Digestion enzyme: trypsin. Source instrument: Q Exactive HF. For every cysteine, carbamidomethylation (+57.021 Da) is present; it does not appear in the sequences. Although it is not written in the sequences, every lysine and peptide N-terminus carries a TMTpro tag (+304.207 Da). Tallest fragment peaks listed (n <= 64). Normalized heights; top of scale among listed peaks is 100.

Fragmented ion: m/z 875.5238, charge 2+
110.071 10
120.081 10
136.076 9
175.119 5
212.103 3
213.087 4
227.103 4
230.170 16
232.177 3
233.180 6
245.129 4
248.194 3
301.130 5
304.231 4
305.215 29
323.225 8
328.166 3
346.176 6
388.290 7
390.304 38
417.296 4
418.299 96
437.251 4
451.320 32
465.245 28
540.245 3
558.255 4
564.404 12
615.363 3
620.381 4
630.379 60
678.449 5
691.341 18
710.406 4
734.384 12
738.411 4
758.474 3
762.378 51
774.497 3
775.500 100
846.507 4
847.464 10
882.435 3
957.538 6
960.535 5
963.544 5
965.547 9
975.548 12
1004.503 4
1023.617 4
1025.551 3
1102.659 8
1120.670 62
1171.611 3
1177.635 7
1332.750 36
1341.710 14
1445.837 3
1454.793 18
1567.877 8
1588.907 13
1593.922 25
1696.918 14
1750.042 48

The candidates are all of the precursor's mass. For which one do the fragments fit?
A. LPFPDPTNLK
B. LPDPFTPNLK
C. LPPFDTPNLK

Option B: LPDPFTPNLK.

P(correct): 99%
Peak annotations:
775.500,y4+
418.299,b1+
1120.670,y7+
630.379,b3+
1750.042,parent+
390.304,a1+
1332.750,y9+
451.320,y1+
305.215,intact tag
975.548,b6+
564.404,y2+
120.081,imm(F)
1102.659,y7-H2O+
346.176,PFT internal
957.538,b6-H2O+
678.449,y3+
558.255,PDPFT internal
245.129,PF internal
213.087,PD internal
1023.617,y6+
212.103,PN internal
758.474,y4-NH3+
328.166,PFT-H2O internal